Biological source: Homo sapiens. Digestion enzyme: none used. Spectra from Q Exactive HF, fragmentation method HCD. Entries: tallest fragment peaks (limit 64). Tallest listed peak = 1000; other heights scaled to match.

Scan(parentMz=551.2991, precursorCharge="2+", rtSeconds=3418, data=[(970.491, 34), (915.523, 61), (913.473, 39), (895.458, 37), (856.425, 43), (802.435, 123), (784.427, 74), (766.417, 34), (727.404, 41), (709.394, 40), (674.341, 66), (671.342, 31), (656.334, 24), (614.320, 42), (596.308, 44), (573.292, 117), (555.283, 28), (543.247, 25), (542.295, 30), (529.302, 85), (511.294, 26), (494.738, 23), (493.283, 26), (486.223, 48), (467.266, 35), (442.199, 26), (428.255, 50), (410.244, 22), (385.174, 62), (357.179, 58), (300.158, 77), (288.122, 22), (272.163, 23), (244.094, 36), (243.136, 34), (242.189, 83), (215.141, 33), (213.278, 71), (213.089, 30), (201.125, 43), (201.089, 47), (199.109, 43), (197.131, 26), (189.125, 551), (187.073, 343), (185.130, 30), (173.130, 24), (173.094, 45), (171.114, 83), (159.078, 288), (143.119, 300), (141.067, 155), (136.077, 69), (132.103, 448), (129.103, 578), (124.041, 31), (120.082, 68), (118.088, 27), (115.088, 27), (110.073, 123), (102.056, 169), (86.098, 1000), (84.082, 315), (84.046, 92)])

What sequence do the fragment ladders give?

The precursor has m/z 551.2991 and charge 2+, which gives a neutral mass of 1100.584 Da.

The y series is read from the C-terminus and starts from water plus a proton (19.018):
y1 132.103: +113.085 = L/I
y2 189.125: +57.022 = G
y ion 573.292: +384.167 = a gap (residues unknown)
y ion 674.341: +101.049 = T
y ion 802.435: +128.094 = K
y ion 915.523: +113.088 = L/I
Last y -> MH+ (whole peptide): 186.07 = a gap that fits W, or A + D, or E + G (order open)

b ions: N-terminus first, starting mass one proton (1.007):
b ion 187.073: +186.066 = a gap that fits W, or A + D, or E + G (order open)
b ion 300.158: +113.085 = L/I
b ion 428.255: +128.097 = K
b ion 529.302: +101.047 = T
b ion 727.404: +198.102 = a gap that fits P + T (order open)
b ion 784.427: +57.023 = G
b ion 913.473: +129.046 = E
b ion 970.491: +57.018 = G
(MH+ - H2O) less the final b ion: 113.09 = L/I

Reading, N- to C-terminus: <gap 186.066>LKT<gap 198.102>GEGL (unresolved stretches are given as masses). Any L could be I.

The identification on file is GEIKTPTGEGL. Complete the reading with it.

GE weighs 186.064, for the gap of 186.066.
PT weighs 198.100, for the gap of 198.102.
Total: 1100.571 Da calculated, 1100.584 Da from the precursor.

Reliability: confident
Fragment assignments: 86.098 (immonium L/I), 189.125 (y2), 132.103 (y1), 187.073 (b2), 84.082 (immonium K-NH3), 159.078 (a2), 102.056 (immonium E), 802.435 (y8), 573.292 (y6), 84.046 (immonium E-H2O), 529.302 (b5), 242.189 (int. IK), 171.114 (y2-H2O), 300.158 (b3), 784.427 (b8), 674.341 (y7), 385.174 (int. PTGE), 915.523 (y9), 357.179 (y4-H2O), 428.255 (b4), 199.109 (int. TP), 727.404 (b7), 709.394 (b7-H2O), 913.473 (b9), 895.458 (b9-H2O), 244.094 (int. GEG), 243.136 (int. EI), 766.417 (b8-H2O), 970.491 (b10), 215.141 (int. EI-CO), 542.295 (precursor-H2O^2+), 555.283 (y6-H2O), 511.294 (b5-H2O), 442.199 (int. PTGEG), 656.334 (y7-H2O), 272.163 (a3), 410.244 (b4-H2O), 288.122 (int. TGE)